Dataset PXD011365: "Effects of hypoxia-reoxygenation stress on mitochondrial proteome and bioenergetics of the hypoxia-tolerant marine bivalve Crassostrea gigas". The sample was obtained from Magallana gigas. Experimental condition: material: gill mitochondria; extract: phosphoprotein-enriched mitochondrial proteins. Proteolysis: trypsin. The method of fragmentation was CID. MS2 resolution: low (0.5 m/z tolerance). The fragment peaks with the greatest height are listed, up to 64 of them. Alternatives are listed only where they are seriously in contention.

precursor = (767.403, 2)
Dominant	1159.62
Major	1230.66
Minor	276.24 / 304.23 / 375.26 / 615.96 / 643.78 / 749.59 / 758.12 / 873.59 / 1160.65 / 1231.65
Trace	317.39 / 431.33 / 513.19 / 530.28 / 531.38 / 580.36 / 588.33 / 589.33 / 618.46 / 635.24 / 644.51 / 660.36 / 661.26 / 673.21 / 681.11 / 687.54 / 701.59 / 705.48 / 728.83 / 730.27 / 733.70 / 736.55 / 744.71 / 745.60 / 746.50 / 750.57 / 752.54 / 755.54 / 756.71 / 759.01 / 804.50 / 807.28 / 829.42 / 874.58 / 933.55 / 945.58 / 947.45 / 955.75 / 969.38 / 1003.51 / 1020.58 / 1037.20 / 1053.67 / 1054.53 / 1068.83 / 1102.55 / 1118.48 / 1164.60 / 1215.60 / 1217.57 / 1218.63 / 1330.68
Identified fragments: y3 at 317.39, y6 at 618.46, y7 at 705.48, y8 at 804.50, y9 at 933.55, y11 at 1159.62, y11++ at 580.36, y12 at 1230.66, y12++ at 615.96, b2 at 304.23, b3 at 375.26, b6 at 730.27, b7 at 829.42, b10 at 1118.48, b11 at 1217.57, b12 at 1330.68, y5-NH3 at 530.28, a2 at 276.24, parent-H2O++ at 758.12, y11 iso1 at 1160.65, b11 iso1 at 1218.63, y12 iso1 at 1231.65
Rank 1: [Carbamidomethyl]-VFAPEEVSAMVLGK - fair, 70%